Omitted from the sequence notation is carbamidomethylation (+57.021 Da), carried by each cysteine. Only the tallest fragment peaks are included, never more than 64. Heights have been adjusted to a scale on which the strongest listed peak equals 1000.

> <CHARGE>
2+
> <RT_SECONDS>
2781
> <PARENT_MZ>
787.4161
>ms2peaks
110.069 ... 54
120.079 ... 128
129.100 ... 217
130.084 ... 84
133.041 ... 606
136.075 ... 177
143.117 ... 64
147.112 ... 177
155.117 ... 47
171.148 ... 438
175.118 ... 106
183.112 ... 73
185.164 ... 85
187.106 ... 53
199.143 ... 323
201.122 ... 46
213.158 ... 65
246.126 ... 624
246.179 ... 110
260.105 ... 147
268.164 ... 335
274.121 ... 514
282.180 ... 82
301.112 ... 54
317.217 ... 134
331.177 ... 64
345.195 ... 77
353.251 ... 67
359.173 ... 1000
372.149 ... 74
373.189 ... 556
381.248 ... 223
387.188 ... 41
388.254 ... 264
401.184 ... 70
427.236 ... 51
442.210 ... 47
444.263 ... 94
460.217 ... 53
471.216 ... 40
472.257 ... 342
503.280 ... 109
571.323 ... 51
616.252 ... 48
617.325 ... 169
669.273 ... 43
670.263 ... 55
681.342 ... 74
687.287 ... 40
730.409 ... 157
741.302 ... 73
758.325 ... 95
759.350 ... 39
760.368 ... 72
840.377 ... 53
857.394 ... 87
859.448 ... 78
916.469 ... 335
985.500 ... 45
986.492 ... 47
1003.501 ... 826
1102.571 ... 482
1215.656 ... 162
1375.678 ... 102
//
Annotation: 359.173 (b3) | 1003.501 (y10) | 246.126 (int(CL-CO)) | 133.041 (imm C(cam)) | 373.189 (int(VCL)) | 274.121 (int(CL)) | 1102.571 (y11) | 171.148 (a2) | 472.257 (b4) | 916.469 (y9) | 199.143 (b2) | 388.254 (y4) | 129.100 (y1-H2O) | 147.112 (y1) | 617.325 (y6) | 1215.656 (y12) | 730.409 (y7) | 260.105 (int(VC)) | 317.217 (y3) | 246.179 (y2) | 503.280 (y5) | 1375.678 (y13) | 444.263 (a4) | 185.164 (int(LV-CO)) | 130.084 (y1-NH3) | 859.448 (y8) | 372.149 (int(NDAA)) | 213.158 (int(LV)) | 331.177 (a3) | 301.112 (int(NDA)) | 187.106 (int(VS)) | 460.217 (int(CLVS)) | 571.323 (b5) | 387.188 (int(SGEL))
Assignment: VVCLVSGELNDAAVK
Confidence: 99%
Modifications: only the fixed ones
Calculated mass: 1572.8181 Da
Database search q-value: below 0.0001
Protein: serine--tRNA ligase (PTTT1_LOCUS16383, A0A8J9TAC3)
Organism: Phaeodactylum tricornutum

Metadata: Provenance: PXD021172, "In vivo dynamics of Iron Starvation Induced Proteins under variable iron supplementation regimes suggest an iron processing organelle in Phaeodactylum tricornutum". Species: Phaeodactylum tricornutum. Sample conditions: material: cells. Peptides were produced with trypsin as the protease. Spectra were acquired on Q Exactive Plus.